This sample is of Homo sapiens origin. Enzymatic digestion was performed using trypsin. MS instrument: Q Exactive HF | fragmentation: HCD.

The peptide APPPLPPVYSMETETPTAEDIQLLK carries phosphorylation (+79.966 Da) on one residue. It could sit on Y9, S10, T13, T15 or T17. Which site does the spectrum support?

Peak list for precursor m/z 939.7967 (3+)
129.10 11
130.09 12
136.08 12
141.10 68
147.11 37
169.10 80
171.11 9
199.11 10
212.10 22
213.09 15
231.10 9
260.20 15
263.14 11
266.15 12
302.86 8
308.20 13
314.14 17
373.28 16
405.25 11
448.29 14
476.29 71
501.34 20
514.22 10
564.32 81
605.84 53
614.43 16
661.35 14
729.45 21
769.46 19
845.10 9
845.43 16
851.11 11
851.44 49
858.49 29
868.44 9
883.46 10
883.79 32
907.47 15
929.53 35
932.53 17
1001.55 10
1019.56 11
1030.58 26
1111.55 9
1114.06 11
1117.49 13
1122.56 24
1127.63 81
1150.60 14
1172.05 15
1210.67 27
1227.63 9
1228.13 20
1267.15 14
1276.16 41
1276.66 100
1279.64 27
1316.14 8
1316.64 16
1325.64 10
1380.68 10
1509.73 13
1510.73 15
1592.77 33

b13 at 1380.68 and b14 at 1509.73 can be explained by T15 but not by T13. Ion(s) y10++ at 564.32, y9 at 1030.58 and y10 at 1127.63: match for T15, no match for T17. The site that agrees with b11 at 1150.60, b12 at 1279.64 and b14 at 1509.73 is T15 and not S10. site: T15 | peptide: APPPLPPVYSMETET[+79.9663]PTAEDIQLLK.

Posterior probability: 98%
Fragment matches: 1276.66 y23-H3PO4++ M+1; 564.32 y10++; 1127.63 y10; 169.10 b2; 476.29 b5; 141.10 a2; 605.84 y11-H3PO4++; 1276.16 y23-H3PO4++; 147.11 y1; 929.53 y8; 1592.77 b15-H3PO4; 858.49 y7; 1210.67 y11-H3PO4; 1279.64 b12; 1030.58 y9; 1122.56 y20-H3PO4++; 729.45 y6; 501.34 y4; 1228.13 y22-H3PO4++ M+1; 769.46 b8; 932.53 b9; 373.28 y3; 614.43 y5; 1316.64 y23-NH3++; 260.20 y2; 213.09 int(ET-H2O); 1510.73 b14 M+1; 448.29 a5; 1150.60 b11; 308.20 int(PPL); 1509.73 b14; 266.15 b3; 130.09 y1-NH3; 136.08 imm(Y); 263.14 int(VY); 1019.56 b10; 129.10 y1-H2O; 405.25 int(PPPL); 1001.55 b10-H2O; 1380.68 b13; 199.11 int(PT); 514.22 int(PTAED); 1227.63 y22-H3PO4++; 171.11 int(PT-CO); 231.10 int(ET); 1316.14 y23-H2O++